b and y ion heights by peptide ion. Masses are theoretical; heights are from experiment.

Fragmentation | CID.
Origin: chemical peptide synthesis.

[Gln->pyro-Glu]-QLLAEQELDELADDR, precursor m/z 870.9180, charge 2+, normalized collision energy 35
290.146	33.0 = y2
338.207	24.0 = b3
405.173	46.0 = y3
409.245	25.0 = b4
417.185	4.0 = y7^2
473.727	3.0 = y8^2
476.210	59.0 = y4
538.287	26.0 = b5
589.294	44.0 = y5
602.278	5.0 = y10^2
666.346	25.0 = b6
702.318	28.0 = y12^2
718.337	49.0 = y6
758.860	43.0 = y13^2
795.388	75.0 = b7
815.402	43.0 = y14^2
833.364	100.0 = y7
908.472	51.0 = b8
946.448	38.0 = y8
1023.499	18.0 = b9
1075.490	68.0 = y9
1152.542	47.0 = b10
1203.549	47.0 = y10
1265.626	46.0 = b11
1332.591	25.0 = y11
1336.663	53.0 = b12
1403.629	4.0 = y12
1451.690	6.0 = b13
1566.717	3.0 = b14

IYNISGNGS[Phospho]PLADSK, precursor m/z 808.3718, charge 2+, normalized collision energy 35
234.145	6.0 = y2
277.155	6.0 = b2
349.172	25.0 = y3
391.198	43.0 = b3
399.176	1.0 = y7^2
420.209	21.0 = y4
427.686	7.0 = y8^2
484.708	3.0 = y9^2
504.282	27.0 = b4
513.219	2.0 = y10^2
533.293	3.0 = y5
556.735	7.0 = y11^2
591.314	19.0 = b5
613.277	14.0 = y12^2
630.346	62.0 = y6
648.335	7.0 = b6
670.298	25.0 = y13^2
751.830	73.0 = y14^2
762.378	17.0 = b7
797.344	13.0 = y7
819.400	3.0 = b8
854.366	31.0 = y8
968.408	14.0 = y9
986.398	6.0 = b9
1025.430	53.0 = y10
1083.451	2.0 = b10
1112.462	100.0 = y11
1196.535	7.0 = b11
1225.546	17.0 = y12
1267.572	13.0 = b12
1339.589	12.0 = y13
1382.599	17.0 = b13
1469.631	4.0 = b14

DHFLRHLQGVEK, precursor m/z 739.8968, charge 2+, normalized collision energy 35
253.093	3.0 = b2
276.155	2.0 = y2
400.162	4.0 = b3
432.245	6.0 = y4
513.246	1.0 = b4
524.278	4.0 = b8^2
552.789	4.0 = b9^2
560.304	3.0 = y5
602.323	11.0 = b10^2
613.854	4.0 = y10^2
666.844	24.0 = b11^2
669.347	4.0 = b5
673.388	9.0 = y6
682.383	100.0 = y11^2
806.406	3.0 = b6
810.447	3.0 = y7
919.490	7.0 = b7
966.548	3.0 = y8
1047.548	7.0 = b8
1079.632	3.0 = y9
1104.570	1.0 = b9
1203.638	6.0 = b10
1226.700	2.0 = y10

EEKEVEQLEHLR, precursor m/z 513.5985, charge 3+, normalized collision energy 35
425.262	50.0 = y3
554.305	100.0 = y4

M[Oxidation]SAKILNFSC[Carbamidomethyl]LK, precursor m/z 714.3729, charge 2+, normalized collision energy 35
235.075	11.5 = b2
260.197	7.7 = y2
306.112	19.2 = b3
420.228	7.7 = y3
434.207	19.2 = b4
441.231	3.8 = y7^2
497.773	11.5 = y8^2
504.763	7.7 = b9^2
507.260	23.1 = y4
547.291	23.1 = b5
561.821	11.5 = y9^2
584.778	34.6 = b10^2
597.339	30.8 = y10^2
640.855	11.5 = y11^2
641.320	11.5 = b11^2
654.328	23.1 = y5
660.375	23.1 = b6
768.371	42.3 = y6
774.418	11.5 = b7
881.455	100.0 = y7
921.486	7.7 = b8
994.539	76.9 = y8
1008.518	3.8 = b9
1122.634	26.9 = y9
1168.549	30.8 = b10
1193.671	7.7 = y10
1281.633	11.5 = b11

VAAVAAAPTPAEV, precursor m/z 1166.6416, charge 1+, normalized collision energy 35
412.255	2.0 = b5
415.219	20.0 = y4
483.293	5.0 = b6
516.266	2.0 = y5
554.330	22.0 = b7
613.319	100.0 = y6
651.382	2.0 = b8
684.356	35.0 = y7
752.430	21.0 = b9
755.393	12.0 = y8
826.430	10.0 = y9
849.483	3.0 = b10
920.520	13.0 = b11
925.499	4.0 = y10
996.536	4.0 = y11
1049.563	29.0 = b12
1067.573	2.0 = y12

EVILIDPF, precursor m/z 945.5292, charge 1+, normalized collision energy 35
342.202	30.0 = b3
378.166	10.0 = y3
455.286	64.0 = b4
491.250	4.0 = y4
568.370	66.0 = b5
604.334	17.0 = y5
683.397	100.0 = b6
717.418	14.0 = y6
780.450	3.0 = b7

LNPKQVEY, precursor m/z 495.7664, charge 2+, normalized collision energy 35
182.081	10.0 = y1
228.134	32.0 = b2
311.124	2.0 = y2
382.203	9.0 = y6^2
405.229	7.0 = b7^2
410.192	2.0 = y3
439.224	5.0 = y7^2
453.282	2.0 = b4
538.251	1.0 = y4
581.341	1.0 = b5
666.346	3.0 = y5
680.409	9.0 = b6
763.398	100.0 = y6
809.452	26.0 = b7

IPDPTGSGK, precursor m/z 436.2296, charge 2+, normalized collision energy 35
211.144	4.0 = b2
326.171	7.0 = b3
331.161	3.0 = y7^2
379.688	100.0 = y8^2
546.288	19.0 = y6
661.315	17.0 = y7
758.368	23.0 = y8

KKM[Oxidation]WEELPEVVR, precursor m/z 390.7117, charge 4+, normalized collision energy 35
129.102	1.0 = b2^2
175.119	4.0 = y1
187.132	5.0 = y3^2
274.187	37.0 = y2
300.179	9.0 = y5^2
353.516	10.0 = b8^3
360.181	2.0 = b5^2
373.256	42.0 = y3
396.530	7.0 = b9^3
424.702	10.0 = b6^2
429.553	6.0 = b10^3
462.576	2.0 = b11^3
477.915	2.0 = y11^3
481.244	100.0 = b7^2
485.764	6.0 = y8^2
502.298	9.0 = y4
529.771	45.0 = b8^2
594.292	68.0 = b9^2
643.826	4.0 = b10^2

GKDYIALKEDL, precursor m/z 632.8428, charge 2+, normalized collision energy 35
186.124	5.0 = b2
247.129	3.0 = y2
301.151	17.0 = b3
309.179	1.0 = y5^2
376.171	4.0 = y3
381.213	1.0 = b7^2
401.239	1.0 = y7^2
445.261	3.0 = b8^2
464.214	16.0 = b4
504.266	59.0 = y4
509.782	12.0 = b9^2
540.285	1.0 = y9^2
567.295	100.0 = b10^2
577.298	40.0 = b5
604.332	60.0 = y10^2
617.350	34.0 = y5
648.335	16.0 = b6
688.388	89.0 = y6
761.419	61.0 = b7
801.472	41.0 = y7
889.514	20.0 = b8
964.535	33.0 = y8
1018.557	10.0 = b9
1079.562	39.0 = y9
1133.584	4.0 = b10